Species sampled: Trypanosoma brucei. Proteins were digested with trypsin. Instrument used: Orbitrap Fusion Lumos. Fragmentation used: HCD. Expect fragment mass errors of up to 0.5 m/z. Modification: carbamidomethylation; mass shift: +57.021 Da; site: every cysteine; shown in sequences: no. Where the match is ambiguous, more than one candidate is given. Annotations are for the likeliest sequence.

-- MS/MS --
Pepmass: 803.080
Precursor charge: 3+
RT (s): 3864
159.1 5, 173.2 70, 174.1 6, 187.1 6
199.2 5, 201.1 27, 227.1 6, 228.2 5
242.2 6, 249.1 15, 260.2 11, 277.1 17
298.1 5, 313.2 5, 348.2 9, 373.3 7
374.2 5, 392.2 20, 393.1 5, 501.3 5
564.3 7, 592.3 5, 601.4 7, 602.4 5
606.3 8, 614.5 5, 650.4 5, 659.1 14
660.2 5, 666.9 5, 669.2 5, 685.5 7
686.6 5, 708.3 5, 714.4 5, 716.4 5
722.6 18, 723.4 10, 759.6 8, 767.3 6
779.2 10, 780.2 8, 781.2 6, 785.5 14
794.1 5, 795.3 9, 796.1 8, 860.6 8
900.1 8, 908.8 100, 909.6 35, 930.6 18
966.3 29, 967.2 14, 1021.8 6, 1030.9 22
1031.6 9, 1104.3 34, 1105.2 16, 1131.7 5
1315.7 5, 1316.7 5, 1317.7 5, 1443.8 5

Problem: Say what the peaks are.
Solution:
y2 +IK 260.2
y3 +L 373.3
y3²⁺ 187.1
y4 +Q 501.3
y5 +L 614.5
y6 +A 685.5
y11 1316.7
y11²⁺ 659.1
y12²⁺ +D 716.4
y14²⁺ +AS 795.3
y16²⁺ +PE 908.8
y16³⁺ 606.3
y17²⁺ +D 966.3
y18²⁺ +E 1030.9
y19²⁺ +F 1104.3
b2 +SI 201.1
b3 +F 348.2
b5 +ED 592.3
y2-H2O 242.2
a2 173.2
a5 564.3
y11 iso1 1317.7

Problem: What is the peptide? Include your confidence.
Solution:
- SIFEDPEASDNDRFVALQLIK (confidence 99%)

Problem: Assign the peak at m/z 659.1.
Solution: For m/z 659.1, the assignment is y11²⁺: the last 11 residues (NDRFVALQLIK), charge 2+.

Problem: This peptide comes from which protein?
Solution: fumarate hydratase (Tb11.02.2700, Q385R3), residues 86 to 106.